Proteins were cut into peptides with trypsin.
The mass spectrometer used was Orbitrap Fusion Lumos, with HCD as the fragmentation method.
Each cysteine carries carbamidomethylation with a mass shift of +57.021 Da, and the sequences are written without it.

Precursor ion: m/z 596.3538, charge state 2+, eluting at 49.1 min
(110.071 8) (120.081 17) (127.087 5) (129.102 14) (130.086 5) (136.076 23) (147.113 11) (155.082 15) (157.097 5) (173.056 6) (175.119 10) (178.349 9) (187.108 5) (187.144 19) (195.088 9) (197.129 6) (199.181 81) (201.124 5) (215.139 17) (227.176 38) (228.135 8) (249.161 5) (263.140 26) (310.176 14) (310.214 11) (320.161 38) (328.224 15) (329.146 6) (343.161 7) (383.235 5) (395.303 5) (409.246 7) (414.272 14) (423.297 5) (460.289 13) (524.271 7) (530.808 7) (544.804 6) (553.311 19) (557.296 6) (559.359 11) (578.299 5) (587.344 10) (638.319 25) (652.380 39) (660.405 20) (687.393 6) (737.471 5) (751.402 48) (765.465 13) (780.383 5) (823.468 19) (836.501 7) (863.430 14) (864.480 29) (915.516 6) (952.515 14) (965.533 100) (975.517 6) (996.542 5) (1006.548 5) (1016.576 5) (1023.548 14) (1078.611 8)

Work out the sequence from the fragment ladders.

From precursor m/z 596.3538 and charge 2+, the neutral mass comes to 1190.693 Da.

y series (read from the C-terminus; start 19.018, water plus a proton):
y1 147.113: +128.095 = K
y2 310.176: +163.063 = Y
y3 409.246: +99.070 = V
y4 524.271: +115.025 = D
y5 638.319: +114.048 = N
y6 751.402: +113.083 = L/I
y7 864.480: +113.078 = L/I
y8 965.533: +101.053 = T
y9 1078.611: +113.078 = L/I
Between the last y ion and the whole peptide (MH+): 113.09 = L/I

b ions, from the N-terminus, starting at a proton (1.007):
b2 227.176: +226.169 = tentatively L/I + L/I
b3 328.224: +101.048 = T

Spectrum assigned to LLTLINDVYK (calc. 1190.691 Da). The masses do not tell L from I, so that choice is not read from the ladders.

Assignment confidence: 99%
Interpreted peaks: y(1)-H2O at 129.102, y(1)-NH3 at 130.086, immonium Y at 136.076, y(1) at 147.113, LT-CO internal at 187.144, LT-H2O internal at 197.129, a(2) at 199.181, LT internal at 215.139, b(2) at 227.176, IN internal at 228.135, VY internal at 263.140, y(2) at 310.176, b(3)-H2O at 310.214, b(3) at 328.224, NDV internal at 329.146, IND internal at 343.161, y(3) at 409.246, b(4)-H2O at 423.297, y(4) at 524.271, y(9)-H2O(2+) at 530.808, prec-H2O(2+) at 587.344, y(5) at 638.319, y(6) at 751.402, y(7) at 864.480, y(8) at 965.533, y(9) at 1078.611